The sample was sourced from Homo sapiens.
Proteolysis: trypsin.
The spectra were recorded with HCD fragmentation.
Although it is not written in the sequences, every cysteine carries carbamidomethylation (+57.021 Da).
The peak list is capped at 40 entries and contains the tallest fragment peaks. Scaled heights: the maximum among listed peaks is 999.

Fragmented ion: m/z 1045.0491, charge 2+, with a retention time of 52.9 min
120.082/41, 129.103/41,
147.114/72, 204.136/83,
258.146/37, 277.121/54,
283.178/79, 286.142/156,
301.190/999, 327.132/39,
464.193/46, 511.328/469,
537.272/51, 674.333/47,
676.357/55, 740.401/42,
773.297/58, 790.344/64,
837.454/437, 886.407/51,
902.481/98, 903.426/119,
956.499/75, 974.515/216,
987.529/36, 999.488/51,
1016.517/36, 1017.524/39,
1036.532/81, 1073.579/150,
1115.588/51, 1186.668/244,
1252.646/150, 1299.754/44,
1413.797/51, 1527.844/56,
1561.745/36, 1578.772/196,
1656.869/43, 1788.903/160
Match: DGIFENNIIVHPNDPLPGK 99%
PTMs: none; Molecular formula: C94H145N25O29; Calculated monoisotopic mass: 2088.0640 Da; Mass error: +9.4 ppm; Share of listed intensity explained: 96%; Backbone bonds with an ion: 14 of 18; Protein match: Zinc finger and BTB domain-containing protein 39 (ZBTB39, O15060); Protein positions: 421-439; Taxon: Homo sapiens
Identified fragments:
120.082/41 (imm. F), 129.103/41 (y1-H2O),
147.114/72 (y1), 204.136/83 (y2),
258.146/37 (a3), 277.121/54 (internal FE),
283.178/79 (y3-H2O), 286.142/156 (b3),
301.190/999 (y3), 327.132/39 (internal PND),
464.193/46 (internal HPND), 511.328/469 (y5),
537.272/51 (internal PNDPL), 674.333/47 (?),
676.357/55 (?), 740.401/42 (y7),
773.297/58 (?), 790.344/64 (b7),
837.454/437 (y8), 886.407/51 (b8-NH3),
902.481/98 (y16^2+), 903.426/119 (b8),
956.499/75 (y9-H2O), 974.515/216 (y9),
987.529/36 (y18^2+), 999.488/51 (b9-NH3),
1016.517/36 (b9), 1017.524/39 (b9 isotope),
1036.532/81 (p-NH3^2+), 1073.579/150 (y10),
1115.588/51 (b10), 1186.668/244 (y11),
1252.646/150 (b11), 1299.754/44 (y12),
1413.797/51 (y13), 1527.844/56 (y14),
1561.745/36 (b14-NH3), 1578.772/196 (b14),
1656.869/43 (?), 1788.903/160 (b16)